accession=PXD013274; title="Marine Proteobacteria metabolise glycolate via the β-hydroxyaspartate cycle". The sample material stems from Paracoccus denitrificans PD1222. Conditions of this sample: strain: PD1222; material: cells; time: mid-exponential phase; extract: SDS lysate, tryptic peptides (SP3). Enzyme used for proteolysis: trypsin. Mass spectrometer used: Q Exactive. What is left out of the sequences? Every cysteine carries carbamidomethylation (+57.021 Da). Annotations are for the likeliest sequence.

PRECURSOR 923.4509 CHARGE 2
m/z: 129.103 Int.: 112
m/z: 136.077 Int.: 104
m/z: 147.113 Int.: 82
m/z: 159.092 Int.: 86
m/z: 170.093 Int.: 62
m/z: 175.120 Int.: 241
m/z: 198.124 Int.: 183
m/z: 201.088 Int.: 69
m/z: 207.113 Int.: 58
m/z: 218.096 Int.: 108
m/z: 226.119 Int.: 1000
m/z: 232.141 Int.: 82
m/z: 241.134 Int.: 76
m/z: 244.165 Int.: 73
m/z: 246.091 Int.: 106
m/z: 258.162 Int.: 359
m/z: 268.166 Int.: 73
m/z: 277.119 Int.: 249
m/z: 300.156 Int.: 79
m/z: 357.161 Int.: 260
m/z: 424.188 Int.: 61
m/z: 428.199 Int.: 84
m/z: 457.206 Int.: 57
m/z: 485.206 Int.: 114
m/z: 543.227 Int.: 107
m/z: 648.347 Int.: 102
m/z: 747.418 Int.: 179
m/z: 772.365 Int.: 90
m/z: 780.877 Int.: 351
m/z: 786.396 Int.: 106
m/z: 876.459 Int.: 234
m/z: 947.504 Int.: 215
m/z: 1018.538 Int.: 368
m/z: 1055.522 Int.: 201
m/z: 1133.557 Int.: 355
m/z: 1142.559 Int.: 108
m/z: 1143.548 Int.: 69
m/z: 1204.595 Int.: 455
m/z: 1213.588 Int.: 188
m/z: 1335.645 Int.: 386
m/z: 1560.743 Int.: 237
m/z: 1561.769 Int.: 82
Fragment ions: y1 +R (175.120), y6 (648.347), y7 +V (747.418), y8 +E (876.459), y9 +A (947.504), y10 +A (1018.538), y11 +D (1133.557), y12 +A (1204.595), y13 +M (1335.645), y15 +PQ (1560.743), y15++ (780.877), y15-NH3++ (772.365), a2 (258.162), internal-PQ-CO (198.124), internal-AE (201.088), internal-PQ (226.119), internal-AEV (300.156), internal-PQM (357.161), internal-PQMA (428.199), Imm-W (159.092)
Sequence: WVPQMADAAEVMAGITR
Chance of being right: 0.99
Chemical formula: C80H128N22O24S2 | Precursor mass error: -2.2 ppm | Cleavages seen: 10 of 16 | Protein match: Hydroxymethylglutaryl-CoA lyase (Pden_3641, A1B864) | Organism: Paracoccus denitrificans | Residues whose order the peaks leave open: W1-V2, P3-Q4, M12-T16